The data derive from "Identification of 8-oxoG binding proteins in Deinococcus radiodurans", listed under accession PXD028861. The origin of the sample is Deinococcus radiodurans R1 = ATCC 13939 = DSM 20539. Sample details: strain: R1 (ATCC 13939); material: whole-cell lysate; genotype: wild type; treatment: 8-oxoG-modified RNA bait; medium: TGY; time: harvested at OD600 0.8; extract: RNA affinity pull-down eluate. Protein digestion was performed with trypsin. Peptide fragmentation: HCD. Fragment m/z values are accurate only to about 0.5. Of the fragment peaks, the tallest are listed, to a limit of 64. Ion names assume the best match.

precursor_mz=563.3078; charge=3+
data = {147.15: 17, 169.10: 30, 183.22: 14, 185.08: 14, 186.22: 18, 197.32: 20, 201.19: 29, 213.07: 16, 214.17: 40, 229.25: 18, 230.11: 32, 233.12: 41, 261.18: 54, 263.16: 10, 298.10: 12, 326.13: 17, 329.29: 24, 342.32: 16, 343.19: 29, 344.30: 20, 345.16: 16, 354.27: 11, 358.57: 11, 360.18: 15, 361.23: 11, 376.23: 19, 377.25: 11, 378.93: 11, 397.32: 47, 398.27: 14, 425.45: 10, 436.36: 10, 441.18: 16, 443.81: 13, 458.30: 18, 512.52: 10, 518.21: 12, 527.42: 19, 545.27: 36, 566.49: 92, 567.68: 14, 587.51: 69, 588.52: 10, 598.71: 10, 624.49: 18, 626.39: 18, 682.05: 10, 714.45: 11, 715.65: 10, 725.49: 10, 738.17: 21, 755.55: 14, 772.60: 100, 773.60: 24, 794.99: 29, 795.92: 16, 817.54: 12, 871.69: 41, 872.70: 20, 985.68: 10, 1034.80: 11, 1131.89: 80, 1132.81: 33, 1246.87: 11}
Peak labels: 147.15 -> y1 | 186.22 -> a2 | 214.17 -> b2 | 229.25 -> y2-NH3 | 329.29 -> b3 | 358.57 -> y6++ | 436.36 -> y8++ | 518.21 -> y9++ | 566.49 -> y10++ | 587.51 -> y5 | 588.52 -> y5 13C | 738.17 -> y13++ | 755.55 -> y7-NH3 | 772.60 -> y7 | 773.60 -> y7 13C | 794.99 -> y14++ | 817.54 -> b7 | 871.69 -> y8 | 872.70 -> y8 13C | 1034.80 -> y9 | 1131.89 -> y10 | 1132.81 -> y10 13C | 1246.87 -> y11
Possible peptides:
1. VNDLDPYVGKPLMVK (confidence 99%)
PTMs: none
Formula: C77H126N18O22S
Calculated monoisotopic mass: 1686.9015 Da
Intensity explained: 49%
Source protein: Small ribosomal subunit protein bS1 (DR_1983, Q9RSY6)
Species: Deinococcus radiodurans
Neutral mass: 1686.902 Da
Order not fixed by the main ion series: P11-V14